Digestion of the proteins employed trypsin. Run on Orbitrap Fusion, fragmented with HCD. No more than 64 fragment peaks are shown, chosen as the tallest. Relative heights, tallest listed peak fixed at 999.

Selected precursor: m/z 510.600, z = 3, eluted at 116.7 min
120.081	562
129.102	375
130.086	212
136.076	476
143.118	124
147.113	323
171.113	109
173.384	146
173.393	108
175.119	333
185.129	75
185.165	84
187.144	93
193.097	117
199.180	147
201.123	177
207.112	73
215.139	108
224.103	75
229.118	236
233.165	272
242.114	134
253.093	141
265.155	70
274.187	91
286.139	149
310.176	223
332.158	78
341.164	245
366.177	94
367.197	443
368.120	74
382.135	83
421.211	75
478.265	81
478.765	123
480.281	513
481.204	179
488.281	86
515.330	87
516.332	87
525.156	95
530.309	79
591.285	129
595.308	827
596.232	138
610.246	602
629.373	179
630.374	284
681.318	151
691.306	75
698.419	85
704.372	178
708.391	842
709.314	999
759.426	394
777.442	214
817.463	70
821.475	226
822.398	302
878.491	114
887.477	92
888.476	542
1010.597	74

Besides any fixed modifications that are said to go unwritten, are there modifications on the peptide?
Modifications to report: none.

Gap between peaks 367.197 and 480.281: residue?
That is a gap of 113.084, so it matches leucine or isoleucine (L/I) (residue mass 113.084).

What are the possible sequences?
IDHDEVLLDIGYK, confident

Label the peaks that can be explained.
709.314 [b6], 708.391 [y6], 595.308 [y5], 610.246 [b5], 480.281 [y4], 136.076 [Imm-Y], 367.197 [y3], 129.102 [y1-18], 147.113 [y1], 822.398 [b7], 229.118 [b2], 821.475 [y7], 310.176 [y2], 130.086 [y1-17], 481.204 [b4], 201.123 [a2], 681.318 [a6], 286.139 [internal DIG], 253.093 [internal DH], 143.118 [internal IG-28], 171.113 [internal IG], 366.177 [b3], 382.135 [internal HDE], 691.306 [b6-18], 368.120 [internal DHD]